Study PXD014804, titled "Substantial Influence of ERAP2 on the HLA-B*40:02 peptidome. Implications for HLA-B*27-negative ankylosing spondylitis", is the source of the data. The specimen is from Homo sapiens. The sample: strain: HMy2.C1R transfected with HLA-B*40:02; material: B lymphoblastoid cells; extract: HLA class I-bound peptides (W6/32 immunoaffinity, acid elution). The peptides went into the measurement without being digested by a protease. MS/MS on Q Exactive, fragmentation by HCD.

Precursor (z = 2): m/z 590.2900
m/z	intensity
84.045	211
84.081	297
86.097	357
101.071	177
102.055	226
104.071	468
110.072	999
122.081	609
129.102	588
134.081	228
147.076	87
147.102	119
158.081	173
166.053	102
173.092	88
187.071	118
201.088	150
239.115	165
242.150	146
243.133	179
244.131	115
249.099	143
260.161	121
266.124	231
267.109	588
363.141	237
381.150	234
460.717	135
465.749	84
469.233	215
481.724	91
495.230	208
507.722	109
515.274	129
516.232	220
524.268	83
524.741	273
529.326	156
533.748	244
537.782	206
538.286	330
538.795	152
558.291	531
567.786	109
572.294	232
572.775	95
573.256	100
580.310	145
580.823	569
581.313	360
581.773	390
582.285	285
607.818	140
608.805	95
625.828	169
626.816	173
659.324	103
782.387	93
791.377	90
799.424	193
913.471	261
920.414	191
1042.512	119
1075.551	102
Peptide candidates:
1. HENPKANEQL [almost certain]
Modifications: none
Molecular formula: C49H78N16O18
Calculated monoisotopic mass: 1178.5680 Da
Precursor error: -2.2 ppm
Intensity explained: 42%
Backbone bonds with an ion: 6 of 9
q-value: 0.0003
Protein's organism: Homo sapiens
Observed mass: 1178.565 Da
Peak identities:
84.045	211	E-H2O immonium
84.081	297	K-NH3 immonium
86.097	357	L/I immonium
101.071	177	Q immonium
102.055	226	E immonium
104.071	468	unassigned
110.072	999	H immonium
122.081	609	unassigned
129.102	588	unassigned
134.081	228	unassigned
147.076	87	unassigned
147.102	119	unassigned
158.081	173	unassigned
166.053	102	unassigned
173.092	88	unassigned
187.071	118	unassigned
201.088	150	unassigned
239.115	165	a2
242.150	146	y2-H2O
243.133	179	y2-NH3
244.131	115	unassigned
249.099	143	b2-H2O
260.161	121	y2
266.124	231	unassigned
267.109	588	b2
363.141	237	b3-H2O
381.150	234	b3
460.717	135	b8^2
465.749	84	unassigned
469.233	215	unassigned
481.724	91	unassigned
495.230	208	unassigned
507.722	109	unassigned
515.274	129	unassigned
516.232	220	b9-NH3^2
524.268	83	unassigned
524.741	273	b9^2
529.326	156	unassigned
533.748	244	unassigned
537.782	206	unassigned
538.286	330	unassigned
538.795	152	unassigned
558.291	531	unassigned
567.786	109	unassigned
572.294	232	unassigned
572.775	95	unassigned
573.256	100	unassigned
580.310	145	unassigned
580.823	569	unassigned
581.313	360	unassigned
581.773	390	prec-NH3^2
582.285	285	unassigned
607.818	140	unassigned
608.805	95	unassigned
625.828	169	unassigned
626.816	173	unassigned
659.324	103	b6-H2O
782.387	93	unassigned
791.377	90	b7
799.424	193	y7
913.471	261	y8
920.414	191	b8
1042.512	119	y9
1075.551	102	unassigned